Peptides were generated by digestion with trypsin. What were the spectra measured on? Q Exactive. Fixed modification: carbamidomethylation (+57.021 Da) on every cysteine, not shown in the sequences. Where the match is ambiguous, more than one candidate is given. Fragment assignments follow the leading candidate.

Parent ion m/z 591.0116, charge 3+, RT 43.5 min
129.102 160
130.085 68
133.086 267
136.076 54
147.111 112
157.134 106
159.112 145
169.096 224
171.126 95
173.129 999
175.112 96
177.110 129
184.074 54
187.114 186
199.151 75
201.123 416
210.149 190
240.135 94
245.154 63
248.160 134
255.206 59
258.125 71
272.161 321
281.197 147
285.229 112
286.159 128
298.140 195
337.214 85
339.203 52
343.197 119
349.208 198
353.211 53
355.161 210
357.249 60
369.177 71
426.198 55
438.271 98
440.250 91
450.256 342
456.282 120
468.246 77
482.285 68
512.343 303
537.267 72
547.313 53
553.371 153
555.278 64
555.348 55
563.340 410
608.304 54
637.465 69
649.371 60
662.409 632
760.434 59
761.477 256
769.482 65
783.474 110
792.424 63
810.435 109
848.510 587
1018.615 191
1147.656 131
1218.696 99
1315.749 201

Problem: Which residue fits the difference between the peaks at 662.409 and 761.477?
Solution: That is a gap of 99.068, so it matches valine (V) (residue mass 99.068).

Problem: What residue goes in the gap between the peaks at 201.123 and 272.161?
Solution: The step is 71.038; alanine (A) has residue mass 71.037 and matches it.

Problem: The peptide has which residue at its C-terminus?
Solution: Lysine, K.

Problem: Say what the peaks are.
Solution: y1 +K (147.111); y2 +T (248.160); y3 +T (349.208); y4 +T (450.256); y5 +L (563.340); y6 +V (662.409); y7 +V (761.477); y8 +S (848.510); y10 +GL (1018.615); y11 +E (1147.656); y12 +A (1218.696); y13 +P (1315.749); b2 +TV (201.123); b3 +A (272.161); b5 +IA (456.282); b9 (810.435); y1-H2O (129.102); y1-NH3 (130.085); y13-H2O++ (649.371); b5-H2O (438.271); b9-H2O (792.424); a2 (173.129); int AP (169.096); int APA (240.135); int PAE (298.140); int PAEG (355.161); int APAE (369.177); int PAEGL (468.246); int PAEGLS (555.278)

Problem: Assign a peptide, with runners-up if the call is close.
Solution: TVAIAPAEGLSVVLTTTK, probability 0.99